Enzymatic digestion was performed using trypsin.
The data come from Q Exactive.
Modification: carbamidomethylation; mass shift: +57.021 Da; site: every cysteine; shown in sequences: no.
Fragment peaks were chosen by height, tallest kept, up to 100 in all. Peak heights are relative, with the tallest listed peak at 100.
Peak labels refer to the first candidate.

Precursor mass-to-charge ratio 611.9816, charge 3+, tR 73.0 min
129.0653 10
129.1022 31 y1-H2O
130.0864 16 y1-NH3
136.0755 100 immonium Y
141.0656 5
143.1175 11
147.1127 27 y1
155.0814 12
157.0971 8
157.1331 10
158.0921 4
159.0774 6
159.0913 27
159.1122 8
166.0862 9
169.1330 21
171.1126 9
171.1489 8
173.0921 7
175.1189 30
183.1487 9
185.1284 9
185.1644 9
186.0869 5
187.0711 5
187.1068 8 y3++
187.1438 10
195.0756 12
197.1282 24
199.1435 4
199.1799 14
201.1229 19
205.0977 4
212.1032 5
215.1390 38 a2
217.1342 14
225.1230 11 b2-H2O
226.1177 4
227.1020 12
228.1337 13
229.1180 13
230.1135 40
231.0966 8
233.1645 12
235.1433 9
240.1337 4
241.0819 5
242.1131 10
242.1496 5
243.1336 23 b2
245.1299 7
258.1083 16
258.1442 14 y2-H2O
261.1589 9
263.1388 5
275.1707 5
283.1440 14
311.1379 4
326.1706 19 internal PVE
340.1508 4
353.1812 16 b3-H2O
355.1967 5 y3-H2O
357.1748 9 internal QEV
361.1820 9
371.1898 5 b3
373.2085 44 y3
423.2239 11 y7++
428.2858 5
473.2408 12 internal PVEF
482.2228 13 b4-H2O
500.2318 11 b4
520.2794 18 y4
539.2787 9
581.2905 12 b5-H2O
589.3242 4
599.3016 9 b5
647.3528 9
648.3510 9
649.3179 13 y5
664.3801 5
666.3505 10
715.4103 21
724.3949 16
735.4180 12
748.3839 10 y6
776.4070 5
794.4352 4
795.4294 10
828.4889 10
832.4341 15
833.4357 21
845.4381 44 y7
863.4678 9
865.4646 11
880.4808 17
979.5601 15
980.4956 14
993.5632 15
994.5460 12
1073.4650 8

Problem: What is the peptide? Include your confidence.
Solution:
1. ELQEVVQYPVEFPEK [0.99]

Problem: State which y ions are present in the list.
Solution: y1, y3, y4, y5, y6 and y7.